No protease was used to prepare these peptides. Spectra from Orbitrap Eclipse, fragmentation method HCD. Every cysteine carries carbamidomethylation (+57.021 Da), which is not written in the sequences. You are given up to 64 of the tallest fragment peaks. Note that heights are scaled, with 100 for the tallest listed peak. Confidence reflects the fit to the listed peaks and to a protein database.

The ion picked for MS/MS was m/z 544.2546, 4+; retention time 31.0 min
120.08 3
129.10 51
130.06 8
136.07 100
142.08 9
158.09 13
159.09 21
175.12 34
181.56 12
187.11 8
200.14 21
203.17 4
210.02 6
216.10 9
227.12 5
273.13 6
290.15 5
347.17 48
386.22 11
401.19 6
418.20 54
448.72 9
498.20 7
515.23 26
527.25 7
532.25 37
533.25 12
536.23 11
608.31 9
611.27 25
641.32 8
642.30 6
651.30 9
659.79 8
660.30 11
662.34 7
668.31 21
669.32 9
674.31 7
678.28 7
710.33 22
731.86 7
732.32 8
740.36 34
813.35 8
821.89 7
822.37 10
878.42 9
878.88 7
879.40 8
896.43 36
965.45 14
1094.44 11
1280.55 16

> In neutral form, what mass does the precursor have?
Computed: 2172.989 Da. Method: (m/z − 1.00728) × 4.

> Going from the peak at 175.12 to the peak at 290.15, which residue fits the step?
Gap 115.03: aspartate (D), residue mass 115.03.

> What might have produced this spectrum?
AKWESGYNTRATNYNAGDR (0.99)

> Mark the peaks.
136.07,imm. Y
418.20,y4
347.17,y3
532.25,y5
175.12,y1
740.36,b13++
515.23,y5-NH3
668.31,y12-NH3++
200.14,b2
159.09,imm. W
158.09,y1-NH3
386.22,b3
822.37,b7
216.10,int NT
641.32,b6-H2O
821.89,b14++
678.28,y6-NH3
674.31,b12-H2O++
642.30,b6-NH3
290.15,y2

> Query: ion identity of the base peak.
That peak, m/z 136.07, is imm. Y: the immonium ion of tyrosine.

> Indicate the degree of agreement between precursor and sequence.
The computed m/z is 544.2557; the error is therefore -2.0 ppm.

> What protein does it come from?
Lysozyme C (LYZ, P61626), residues 50 to 68.